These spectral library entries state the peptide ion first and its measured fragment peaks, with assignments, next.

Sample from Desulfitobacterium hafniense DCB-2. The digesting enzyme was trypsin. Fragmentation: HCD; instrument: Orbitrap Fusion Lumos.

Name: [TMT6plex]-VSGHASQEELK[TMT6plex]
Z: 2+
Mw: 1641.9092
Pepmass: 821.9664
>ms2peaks
116.071:26%
142.087:12%
155.822:9%
178.248:22%
178.255:100%
202.680:9%
209.736:11%
215.366:9%
216.487:11%
230.171:76% intact tag
248.912:11%
250.751:11%
301.245:20% a1
323.847:10%
329.241:21% b1
376.278:30% y1
406.804:12%
408.113:10%
416.274:11% b2
489.363:14% y2
492.027:10%
511.840:11%
514.411:10%
582.358:21% a4
610.355:31% b4
610.762:12%
768.424:13% b6
852.607:13%
896.486:18% b7
962.545:20% y6
1025.525:17% b8
1033.577:25% y7
1078.140:13%
1154.570:24% b9
1227.657:14% y9
1267.648:16% b10
1314.694:13% y10
1337.729:12%
1484.799:28%
1488.803:16%
Estimated confidence: 99%

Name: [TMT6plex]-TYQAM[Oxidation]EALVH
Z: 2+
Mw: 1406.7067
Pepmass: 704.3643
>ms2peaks
110.072:37% imm(H)
156.078:100% y1
230.171:9% intact tag
237.136:7% y2-H2O
255.146:19% y2
259.076:3% int(M[Oxidation]E-H2O)
277.087:7% int(M[Oxidation]E)
303.225:4% a1
311.675:8%
331.220:10% b1
347.194:12%
348.124:4% int(AM[Oxidation]E)
388.713:4%
420.712:9%
453.235:10%
466.289:7% a2
485.234:4%
488.753:3%
494.284:15% b2
511.311:6%
594.348:8% a3
622.343:38% b3
665.385:7% a4
676.353:3% b4-NH3
693.380:55% b4
776.418:15% b5-CH4SO
840.416:10% b5
877.465:9%
905.460:40% b6-CH4SO
941.464:4% a6
948.503:7%
969.459:17% b6
976.498:49% b7-CH4SO
1012.501:4% a7
1040.496:22% b7
1061.587:6%
1089.582:22% b8-CH4SO
1125.585:3% a8
1153.580:8% b8
1188.651:5% b9-CH4SO
Estimated confidence: 99%